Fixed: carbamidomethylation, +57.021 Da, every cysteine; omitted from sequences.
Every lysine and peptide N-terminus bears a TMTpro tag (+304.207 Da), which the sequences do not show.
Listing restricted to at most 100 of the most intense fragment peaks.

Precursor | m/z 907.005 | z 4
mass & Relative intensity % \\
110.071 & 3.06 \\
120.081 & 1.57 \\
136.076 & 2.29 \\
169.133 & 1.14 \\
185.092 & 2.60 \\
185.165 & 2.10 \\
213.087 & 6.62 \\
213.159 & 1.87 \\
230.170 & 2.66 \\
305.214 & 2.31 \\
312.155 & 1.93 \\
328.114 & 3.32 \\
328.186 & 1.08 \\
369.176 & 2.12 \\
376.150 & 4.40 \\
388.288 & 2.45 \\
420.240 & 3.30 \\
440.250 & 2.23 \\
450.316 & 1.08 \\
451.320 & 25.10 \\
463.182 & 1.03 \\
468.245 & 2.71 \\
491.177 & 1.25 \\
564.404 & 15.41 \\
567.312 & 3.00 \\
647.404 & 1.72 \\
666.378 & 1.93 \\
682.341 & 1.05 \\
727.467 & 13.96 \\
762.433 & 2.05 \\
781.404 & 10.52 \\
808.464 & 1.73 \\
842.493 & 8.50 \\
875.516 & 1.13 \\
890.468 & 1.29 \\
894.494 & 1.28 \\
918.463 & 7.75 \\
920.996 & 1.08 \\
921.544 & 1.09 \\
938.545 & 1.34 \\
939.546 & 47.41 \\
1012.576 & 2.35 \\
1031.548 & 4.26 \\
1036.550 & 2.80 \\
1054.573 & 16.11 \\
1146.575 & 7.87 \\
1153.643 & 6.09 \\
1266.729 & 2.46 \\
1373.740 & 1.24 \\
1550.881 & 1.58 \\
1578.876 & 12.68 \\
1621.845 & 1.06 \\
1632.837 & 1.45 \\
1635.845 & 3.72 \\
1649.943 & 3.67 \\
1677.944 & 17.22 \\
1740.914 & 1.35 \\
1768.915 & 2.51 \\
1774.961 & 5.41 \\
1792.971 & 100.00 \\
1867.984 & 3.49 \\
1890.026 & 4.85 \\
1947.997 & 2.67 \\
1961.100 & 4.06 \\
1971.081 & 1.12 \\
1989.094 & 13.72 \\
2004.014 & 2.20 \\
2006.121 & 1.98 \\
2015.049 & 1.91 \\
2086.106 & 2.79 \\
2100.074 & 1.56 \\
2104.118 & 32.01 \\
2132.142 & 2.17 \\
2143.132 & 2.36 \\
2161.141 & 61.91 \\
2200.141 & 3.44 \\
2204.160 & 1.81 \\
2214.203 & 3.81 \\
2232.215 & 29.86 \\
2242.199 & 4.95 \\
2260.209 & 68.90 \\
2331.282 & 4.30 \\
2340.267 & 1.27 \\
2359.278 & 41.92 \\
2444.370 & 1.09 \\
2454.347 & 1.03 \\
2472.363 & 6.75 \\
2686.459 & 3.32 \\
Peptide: DFVDHLDKVDPVDGVVLVDPDYLK
Certainty: 99%
Not ruled out: nothing close
Mods: only the fixed ones; Elemental formula: C148[13C]21H265N31[15N]6O49; Calculated mass: 3623.9909 Da; Explained intensity: 91%; Bonds covered: 23 of 23; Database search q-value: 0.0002; From protein: Beta-arrestin-2 (Arrb2, P29067); Residues: 27-50; Organism: Rattus norvegicus; Order not shown by the fragments: none
Assignments:
  110.07 imm(H)
  120.08 imm(F)
  136.08 imm(Y)
  185.09 int. DP-CO
  185.17 int. VL-CO
  213.09 int. DP
  213.16 int. VL
  305.21 whole tag
  312.16 int. VDP
  328.11 int. DPD
  328.19 int. LVD
  369.18 int. PVDG
  376.15 int. PDY
  420.24 b1
  451.32 y1
  468.25 int. PVDGV
  491.18 int. DPDY
  564.40 y2
  567.31 b2
  647.40 int. DKV
  666.38 b3
  727.47 y3
  762.43 int. DKVD
  781.40 b4
  842.49 y4
  890.47 a5
  918.46 b5
  921.54 y5-H2O
  939.55 y5
  1031.55 b6
  1054.57 y6
  1146.58 b7
  1153.64 y7
  1266.73 y8
  1550.88 a8
  1578.88 b8
  1649.94 a9
  1677.94 b9
  1774.96 b10-H2O
  1792.97 b10
  1890.03 b11
  1961.10 a12
  1971.08 b12-H2O
  1989.09 b12
  2086.11 b13-H2O
  2104.12 b13
  2143.13 b14-H2O
  2161.14 b14
  2232.22 a15
  2242.20 b15-H2O
  2260.21 b15
  2331.28 a16
  2359.28 b16
  2444.37 a17
  2454.35 b17-H2O
  2472.36 b17
  2686.46 b19

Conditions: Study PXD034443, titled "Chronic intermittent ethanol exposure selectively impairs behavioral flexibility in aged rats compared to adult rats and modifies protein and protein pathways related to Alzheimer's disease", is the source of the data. In terms of species, the sample is from Rattus norvegicus. Conditions of this sample: material: hippocampus; time: young adult (8 weeks old at start); tmt mix: ethanol gavage and water gavage rats; fraction: 21. The protease used was trypsin. Source instrument: Q Exactive HF.